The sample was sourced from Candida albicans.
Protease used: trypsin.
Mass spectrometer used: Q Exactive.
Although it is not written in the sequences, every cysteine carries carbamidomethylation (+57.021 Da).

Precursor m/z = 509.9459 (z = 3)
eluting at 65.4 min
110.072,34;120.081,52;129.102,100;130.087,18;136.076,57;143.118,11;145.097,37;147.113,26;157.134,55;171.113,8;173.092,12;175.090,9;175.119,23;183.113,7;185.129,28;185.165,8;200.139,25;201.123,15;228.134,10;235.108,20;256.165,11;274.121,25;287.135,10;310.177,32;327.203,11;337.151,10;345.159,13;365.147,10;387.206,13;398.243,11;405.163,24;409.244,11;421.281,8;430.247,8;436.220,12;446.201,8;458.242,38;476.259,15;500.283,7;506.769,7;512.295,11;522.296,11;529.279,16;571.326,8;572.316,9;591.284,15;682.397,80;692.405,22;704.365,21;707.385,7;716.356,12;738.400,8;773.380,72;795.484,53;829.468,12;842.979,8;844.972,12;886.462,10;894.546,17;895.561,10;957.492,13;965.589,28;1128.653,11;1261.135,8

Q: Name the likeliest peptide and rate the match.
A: {"AIAMAIAIGSGYVYK": "almost certain, 99%"}

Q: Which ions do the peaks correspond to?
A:
147.113  y1
310.177  y2
409.244  y3
572.316  y4
716.356  y6
773.380  y7
886.462  y8
957.492  y9
185.129  b2
256.165  b3
387.206  b4
458.242  b5
571.326  b6
129.102  y1-H2O
130.087  y1-NH3
157.134  a2
430.247  a5
274.121  internal AMA
365.147  internal GSGY
136.076  imm. Y
Likely co-fragmented peptide: TANLYAVLGLSHLR, charge 3, m/z 509.96; its peaks: b2 173.092, y1 175.119, b3 287.135, y4 512.295, y6 682.397, y7 795.484, y8 894.546, y9 965.589, y10 1128.653